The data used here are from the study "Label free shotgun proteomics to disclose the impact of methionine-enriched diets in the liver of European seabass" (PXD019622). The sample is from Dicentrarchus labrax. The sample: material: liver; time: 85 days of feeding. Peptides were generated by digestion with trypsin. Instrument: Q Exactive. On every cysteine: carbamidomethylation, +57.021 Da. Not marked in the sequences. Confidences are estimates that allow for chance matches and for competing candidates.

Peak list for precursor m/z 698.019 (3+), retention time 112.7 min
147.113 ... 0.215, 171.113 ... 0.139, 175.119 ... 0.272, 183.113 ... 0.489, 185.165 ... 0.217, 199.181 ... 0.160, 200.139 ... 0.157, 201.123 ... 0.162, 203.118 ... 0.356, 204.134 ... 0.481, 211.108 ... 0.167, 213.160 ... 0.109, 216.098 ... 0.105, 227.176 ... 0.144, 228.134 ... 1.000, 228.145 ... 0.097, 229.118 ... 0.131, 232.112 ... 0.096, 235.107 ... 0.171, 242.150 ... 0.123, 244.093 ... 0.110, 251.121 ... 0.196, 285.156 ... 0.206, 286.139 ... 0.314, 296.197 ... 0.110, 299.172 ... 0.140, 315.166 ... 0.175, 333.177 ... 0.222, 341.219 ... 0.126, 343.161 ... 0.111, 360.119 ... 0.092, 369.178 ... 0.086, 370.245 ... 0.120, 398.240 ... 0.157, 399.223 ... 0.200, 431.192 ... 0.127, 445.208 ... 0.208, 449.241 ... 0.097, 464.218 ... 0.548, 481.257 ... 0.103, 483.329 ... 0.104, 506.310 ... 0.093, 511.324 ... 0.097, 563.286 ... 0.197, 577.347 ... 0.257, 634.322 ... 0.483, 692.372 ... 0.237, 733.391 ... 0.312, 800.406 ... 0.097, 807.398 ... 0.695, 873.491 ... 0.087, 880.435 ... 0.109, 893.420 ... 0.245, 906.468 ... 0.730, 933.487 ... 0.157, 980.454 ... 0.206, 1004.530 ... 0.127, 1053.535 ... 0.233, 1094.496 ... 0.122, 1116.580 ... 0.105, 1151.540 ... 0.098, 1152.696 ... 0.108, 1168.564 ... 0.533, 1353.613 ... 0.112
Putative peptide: GAVIGIDLGTTNSCVAVMEGK
Posterior probability: 99%
Formula: C87H150N24O31S2; Theoretical neutral mass: 2091.0340 Da; Cleavages seen: 15 of 20; From protein: Stress-70 protein, mitochondrial (hspa9, A0A8C4HGC6); Position in protein: 53-73; Organism: Dicentrarchus labrax; Precursor neutral mass: 2091.035 Da
Ion assignments: 228.134 b3+ | 464.218 y4+ | 634.322 y6+ | 204.134 y2+ | 286.139 GID internal | 733.391 y7+ | 893.420 y8+ | 333.177 y3+ | 147.113 y1+ | 980.454 y9+ | 399.223 IGID internal | 563.286 y5+ | 315.166 y3-H2O+ | 200.139 a3+ | 398.240 b5+ | 431.192 AVME internal | 341.219 b4+ | 1094.496 y10+ | 370.245 a5+ | 1353.613 y13+ | 483.329 a6+ | 511.324 b6+